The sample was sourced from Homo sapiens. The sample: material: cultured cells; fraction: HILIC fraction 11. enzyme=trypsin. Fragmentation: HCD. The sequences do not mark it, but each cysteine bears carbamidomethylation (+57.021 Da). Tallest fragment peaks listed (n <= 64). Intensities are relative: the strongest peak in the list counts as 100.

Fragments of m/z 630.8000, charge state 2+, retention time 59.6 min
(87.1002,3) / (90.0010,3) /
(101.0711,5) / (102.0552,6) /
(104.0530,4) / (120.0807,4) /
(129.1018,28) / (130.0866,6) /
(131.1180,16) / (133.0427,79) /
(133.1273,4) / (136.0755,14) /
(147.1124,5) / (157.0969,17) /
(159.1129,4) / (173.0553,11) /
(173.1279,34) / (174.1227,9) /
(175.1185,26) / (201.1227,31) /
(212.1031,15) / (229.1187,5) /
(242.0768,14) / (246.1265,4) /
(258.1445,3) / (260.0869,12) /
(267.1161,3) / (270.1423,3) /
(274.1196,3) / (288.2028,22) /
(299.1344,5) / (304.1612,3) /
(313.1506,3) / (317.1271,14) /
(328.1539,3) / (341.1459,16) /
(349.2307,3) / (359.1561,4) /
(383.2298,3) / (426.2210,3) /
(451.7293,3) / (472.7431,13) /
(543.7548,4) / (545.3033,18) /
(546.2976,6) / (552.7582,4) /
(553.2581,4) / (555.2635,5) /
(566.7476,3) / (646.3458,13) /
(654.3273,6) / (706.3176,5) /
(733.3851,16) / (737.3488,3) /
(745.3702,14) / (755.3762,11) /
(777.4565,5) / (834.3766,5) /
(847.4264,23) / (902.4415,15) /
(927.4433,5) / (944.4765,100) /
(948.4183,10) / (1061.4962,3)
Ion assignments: y9 944.4765, immonium C(cam) 133.0427, a1 129.1018, y1 175.1185, y8 847.4264, y2 288.2028, y5 545.3033, b1 157.0969, y7 733.3851, internal-PN 212.1031, b2 317.1271, y6 646.3458, y9^2+ 472.7431, immonium E 102.0552, internal-PNS 299.1344, y9-NH3 927.4433, internal-TGAE 359.1561, y10^2+ isotope 553.2581, y10-H2O^2+ 543.7548, y10^2+ 552.7582
Assignment: [+43.0058]-LCPNSTGAEIR, 90%
Formula: C50H85N17O19S | Calculated mass: 1259.5928 Da | Precursor mass error: -5.9 ppm | Bond coverage: 8 of 10 | Protein match: 26S proteasome regulatory subunit 7 (PSMC2, P35998) | Residues: 376-386 | Protein's organism: Homo sapiens | Order not shown by the fragments: G7-E9